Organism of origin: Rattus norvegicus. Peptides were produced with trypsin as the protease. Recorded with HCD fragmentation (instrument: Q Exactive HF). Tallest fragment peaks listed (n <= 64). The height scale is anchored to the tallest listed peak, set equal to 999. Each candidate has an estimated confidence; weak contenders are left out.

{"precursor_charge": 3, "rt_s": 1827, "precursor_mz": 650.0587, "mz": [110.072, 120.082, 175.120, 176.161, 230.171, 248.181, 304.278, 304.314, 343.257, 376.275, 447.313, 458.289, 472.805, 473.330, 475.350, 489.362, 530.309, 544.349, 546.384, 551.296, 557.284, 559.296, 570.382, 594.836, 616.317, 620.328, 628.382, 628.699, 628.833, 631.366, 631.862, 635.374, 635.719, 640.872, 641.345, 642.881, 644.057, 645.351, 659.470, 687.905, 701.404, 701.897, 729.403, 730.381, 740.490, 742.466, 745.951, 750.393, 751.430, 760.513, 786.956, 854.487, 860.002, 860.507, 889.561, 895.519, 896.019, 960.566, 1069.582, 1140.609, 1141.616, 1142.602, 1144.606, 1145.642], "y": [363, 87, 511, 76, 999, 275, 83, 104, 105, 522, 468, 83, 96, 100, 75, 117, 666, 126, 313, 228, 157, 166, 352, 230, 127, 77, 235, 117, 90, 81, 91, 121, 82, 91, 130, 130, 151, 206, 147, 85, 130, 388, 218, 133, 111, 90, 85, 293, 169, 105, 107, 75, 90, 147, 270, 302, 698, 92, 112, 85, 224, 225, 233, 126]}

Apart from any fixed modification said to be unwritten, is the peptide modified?
Yes. Reportable: a TMT 6/10/11-plex tag on the N-terminus, a TMT 6/10/11-plex tag on K3 and a TMT 6/10/11-plex tag on K11.

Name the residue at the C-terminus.
Lysine (K).

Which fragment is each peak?
376.275 y1
447.313 y2
546.384 y3
659.470 y4
760.513 y5
889.561 y6
745.951 y9++
458.289 b2
530.309 b5++
594.836 b6++
645.351 b7++
701.897 b8++
751.430 b9++
786.956 b10++
644.057 precursor-H2O+++
230.171 cleaved tag

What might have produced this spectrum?
[TMT6plex]-VEK[TMT6plex]EDETLVAK[TMT6plex]
How sure: 99%

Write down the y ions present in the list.
y1, y2, y3, y4, y5, y6 and y9.